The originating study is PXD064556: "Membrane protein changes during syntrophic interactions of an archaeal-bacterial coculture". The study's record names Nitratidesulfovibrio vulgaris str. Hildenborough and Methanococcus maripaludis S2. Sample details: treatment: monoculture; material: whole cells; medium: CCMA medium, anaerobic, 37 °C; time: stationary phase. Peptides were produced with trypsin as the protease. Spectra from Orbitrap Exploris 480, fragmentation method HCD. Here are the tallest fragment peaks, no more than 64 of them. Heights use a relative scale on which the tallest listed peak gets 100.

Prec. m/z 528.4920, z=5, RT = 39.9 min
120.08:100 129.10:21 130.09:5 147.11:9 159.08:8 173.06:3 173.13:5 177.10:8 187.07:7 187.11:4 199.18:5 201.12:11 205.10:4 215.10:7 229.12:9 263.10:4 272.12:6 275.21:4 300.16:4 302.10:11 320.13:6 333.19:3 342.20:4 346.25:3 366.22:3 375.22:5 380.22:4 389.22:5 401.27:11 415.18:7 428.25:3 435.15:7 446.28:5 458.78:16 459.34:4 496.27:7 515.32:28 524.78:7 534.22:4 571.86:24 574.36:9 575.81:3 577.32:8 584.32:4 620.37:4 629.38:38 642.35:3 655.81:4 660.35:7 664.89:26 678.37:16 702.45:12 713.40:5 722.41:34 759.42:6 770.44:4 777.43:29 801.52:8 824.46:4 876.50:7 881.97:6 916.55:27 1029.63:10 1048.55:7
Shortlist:
* FGKLMTVVDGFDADLIDVKDLAKK (prob. 99%)
PTMs: none
Molecular formula: C120H196N28O36S
Precursor mass error: +5.6 ppm
Matched intensity: 93%
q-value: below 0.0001
Neutral mass: 2637.424 Da
Order not fixed by the main ion series: F1-G2, D20-L21
Interpreted peaks:
- 147.11: y1
- 275.21: y2
- 346.25: y3
- 574.36: y5
- 702.45: y6
- 801.52: y7
- 401.27: y7^2+
- 916.55: y8
- 458.78: y8^2+
- 1029.63: y9
- 515.32: y9^2+
- 571.86: y10^2+
- 629.38: y11^2+
- 664.89: y12^2+
- 722.41: y13^2+
- 824.46: y15^2+
- 881.97: y16^2+
- 205.10: b2
- 333.19: b3
- 446.28: b4
- 577.32: b5
- 678.37: b6
- 777.43: b7
- 389.22: b7^2+
- 876.50: b8
- 496.27: b9^2+
- 1048.55: b10
- 524.78: b10^2+
- 129.10: y1-H2O
- 130.09: y1-NH3
- 620.37: y11-H2O^2+
- 713.40: y13-H2O^2+
- 660.35: b6-H2O
- 759.42: b7-H2O
- 380.22: b7-H2O^2+
- 177.10: a2
- 159.08: DA-CO internal
- 173.06: DG internal
- 173.13: TV-CO internal
- 187.07: DA internal
- 187.11: VD-CO internal
- 201.12: TV internal
- 215.10: VD internal
- 229.12: DL internal
- 263.10: FD internal
- 272.12: VDG internal
- 300.16: ADL internal
- 302.10: DAD internal
- 320.13: DGF internal
- 342.20: DLI internal
- 428.25: KDLA internal
- 435.15: DGFD internal
- 120.08: imm. F